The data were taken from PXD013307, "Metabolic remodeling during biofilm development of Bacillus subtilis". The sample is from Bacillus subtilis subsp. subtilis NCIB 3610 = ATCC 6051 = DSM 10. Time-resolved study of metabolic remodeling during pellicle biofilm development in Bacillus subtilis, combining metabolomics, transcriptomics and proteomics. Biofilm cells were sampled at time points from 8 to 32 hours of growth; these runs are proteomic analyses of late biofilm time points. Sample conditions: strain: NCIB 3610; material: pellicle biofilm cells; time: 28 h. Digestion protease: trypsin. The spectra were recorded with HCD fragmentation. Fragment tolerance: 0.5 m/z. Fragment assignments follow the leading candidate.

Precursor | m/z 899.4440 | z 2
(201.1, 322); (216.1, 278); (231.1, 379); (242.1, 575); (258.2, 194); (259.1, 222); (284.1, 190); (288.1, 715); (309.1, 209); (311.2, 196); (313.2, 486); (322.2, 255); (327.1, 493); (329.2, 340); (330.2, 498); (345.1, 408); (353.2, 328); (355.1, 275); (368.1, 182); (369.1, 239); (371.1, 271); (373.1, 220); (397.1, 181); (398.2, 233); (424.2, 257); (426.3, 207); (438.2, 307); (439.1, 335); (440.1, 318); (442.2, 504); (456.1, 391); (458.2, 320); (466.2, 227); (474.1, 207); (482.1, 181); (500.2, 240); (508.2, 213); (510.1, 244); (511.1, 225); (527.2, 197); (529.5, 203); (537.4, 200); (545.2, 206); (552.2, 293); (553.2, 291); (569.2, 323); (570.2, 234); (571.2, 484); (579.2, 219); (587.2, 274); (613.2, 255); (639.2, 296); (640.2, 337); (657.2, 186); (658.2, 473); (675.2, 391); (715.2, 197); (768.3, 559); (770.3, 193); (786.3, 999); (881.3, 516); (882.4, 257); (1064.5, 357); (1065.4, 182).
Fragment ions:
322.2 y2
508.2 y4
579.2 y5
1064.5 y10
231.1 b2
288.1 b3
587.2 b6
373.1 a4
1065.4 y10 13C
Potential peptides: {"TEGISVFTNNGVAGEFR": "90%"}
Formula: C78H120N22O27 | Monoisotopic mass: 1796.8693 Da | Source protein: Probable xanthine dehydrogenase subunit D (pucD, O32144) | Location: 331-347 | Species: Bacillus subtilis | Measured neutral mass: 1796.873 Da | Residues the ladder does not order: T1-E2, I4-V6, T8-V12, G14-E15, F16-R17